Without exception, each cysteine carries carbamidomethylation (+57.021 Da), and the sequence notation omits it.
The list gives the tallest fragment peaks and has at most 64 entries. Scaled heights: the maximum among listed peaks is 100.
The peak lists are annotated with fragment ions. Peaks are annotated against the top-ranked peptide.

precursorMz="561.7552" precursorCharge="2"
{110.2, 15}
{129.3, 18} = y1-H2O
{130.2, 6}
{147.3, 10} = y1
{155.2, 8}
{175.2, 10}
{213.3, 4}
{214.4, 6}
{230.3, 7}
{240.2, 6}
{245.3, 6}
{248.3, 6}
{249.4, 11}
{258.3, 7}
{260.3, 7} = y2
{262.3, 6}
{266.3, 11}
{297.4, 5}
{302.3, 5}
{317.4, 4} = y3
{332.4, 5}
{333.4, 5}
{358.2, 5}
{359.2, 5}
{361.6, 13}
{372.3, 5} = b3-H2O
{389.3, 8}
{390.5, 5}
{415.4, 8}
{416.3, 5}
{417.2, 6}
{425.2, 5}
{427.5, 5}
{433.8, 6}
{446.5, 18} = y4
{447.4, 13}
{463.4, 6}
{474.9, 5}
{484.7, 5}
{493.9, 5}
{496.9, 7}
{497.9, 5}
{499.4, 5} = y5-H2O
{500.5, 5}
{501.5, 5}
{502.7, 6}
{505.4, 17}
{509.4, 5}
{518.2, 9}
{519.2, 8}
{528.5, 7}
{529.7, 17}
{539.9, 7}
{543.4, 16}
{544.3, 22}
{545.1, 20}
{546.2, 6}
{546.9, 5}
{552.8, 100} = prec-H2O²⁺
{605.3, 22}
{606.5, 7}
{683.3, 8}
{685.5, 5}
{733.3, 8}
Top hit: EEMESAEGLK
Posterior probability: 90%
Competing matches: QEMQSAGSQR isolated at M+1 (5%)
Another sequence also explains some of the peaks.
Precursor error: +4.3 ppm; Taxon: Mus musculus; Residues the ladder does not order: E1-A6

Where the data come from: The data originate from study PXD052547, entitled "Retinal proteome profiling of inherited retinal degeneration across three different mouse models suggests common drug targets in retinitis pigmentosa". The biological source of the sample is Mus musculus. The study profiles the retinal proteome of three inherited retinal degeneration mouse models (rd10, RhoP23H/WT and Rpe65 knockout) against age- and sex-matched wild-type mice to find shared disease pathways and drug targets in retinitis pigmentosa. Cohorts were raised at two institutions and measured in three facilities with data-dependent or data-independent acquisition. The runs here are P23H heterozygous retinas from one data-dependent acquisition cohort. The sample: material: retina; genotype: RhoP23H/WT heterozygous; health: retinitis pigmentosa model (autosomal dominant). The protein sample was treated with trypsin for digestion. The fragmentation method was HCD, and the measurements were made on Orbitrap Fusion Lumos. Fragments were measured at unit resolution, so match them within 0.5 m/z.